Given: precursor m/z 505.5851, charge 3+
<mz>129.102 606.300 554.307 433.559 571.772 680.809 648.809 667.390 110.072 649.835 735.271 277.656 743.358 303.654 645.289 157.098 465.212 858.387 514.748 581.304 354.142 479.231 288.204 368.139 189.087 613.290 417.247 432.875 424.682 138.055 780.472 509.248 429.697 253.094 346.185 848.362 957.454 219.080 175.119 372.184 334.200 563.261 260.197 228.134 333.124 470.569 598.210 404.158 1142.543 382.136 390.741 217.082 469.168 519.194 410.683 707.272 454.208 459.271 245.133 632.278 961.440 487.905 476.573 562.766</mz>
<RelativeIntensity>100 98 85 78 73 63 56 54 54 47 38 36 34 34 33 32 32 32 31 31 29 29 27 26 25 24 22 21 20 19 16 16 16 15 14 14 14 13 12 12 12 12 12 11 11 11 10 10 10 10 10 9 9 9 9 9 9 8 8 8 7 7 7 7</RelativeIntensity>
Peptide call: SEHDEHLIHEIR
Chance of being right: 99%
Other possibilities: none found
Mods: none
Calculated mass: 1513.7274 Da
Precursor error: +4.0 ppm
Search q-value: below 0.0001
Protein match: F420-non-reducing hydrogenase subunit (vhuG, Q6LWL4)
Residues: 64-75
Organism: Methanococcus maripaludis
Fragment matches:
Imm-H: 110.07
y1: 175.12
a2: 189.09
b2: 217.08
y4++: 277.66
y2: 288.20
y5++: 334.20
b3: 354.14
b6++: 368.14
internal EHD: 382.14
y6++: 390.74
y3: 417.25
b7++: 424.68
y10+++: 433.56
y7++: 459.27
b4: 469.17
y11+++: 476.57
internal HDEH: 519.19
y4: 554.31
y9++: 581.30
b5: 598.21
y10++: 649.84
y5: 667.39
a6: 707.27
b6: 735.27
y6: 780.47
b7: 848.36
b8: 961.44
Likely co-fragmented peptide: GVAM[Oxidation]NAVDHPYGGGR [z=3] - b2 157.10, b3 228.13, y4 346.19, y5 509.25, y6 606.30, y7 743.36, y8 858.39, y9 957.45, y11 1142.54

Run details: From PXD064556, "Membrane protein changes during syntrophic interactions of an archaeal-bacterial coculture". Organisms in this study: Nitratidesulfovibrio vulgaris str. Hildenborough and Methanococcus maripaludis S2. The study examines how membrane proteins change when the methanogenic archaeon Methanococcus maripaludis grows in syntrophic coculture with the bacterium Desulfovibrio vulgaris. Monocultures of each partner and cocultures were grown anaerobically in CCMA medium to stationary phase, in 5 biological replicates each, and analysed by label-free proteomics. The digesting enzyme was trypsin. Instrument = Orbitrap Exploris 480; fragmentation = HCD.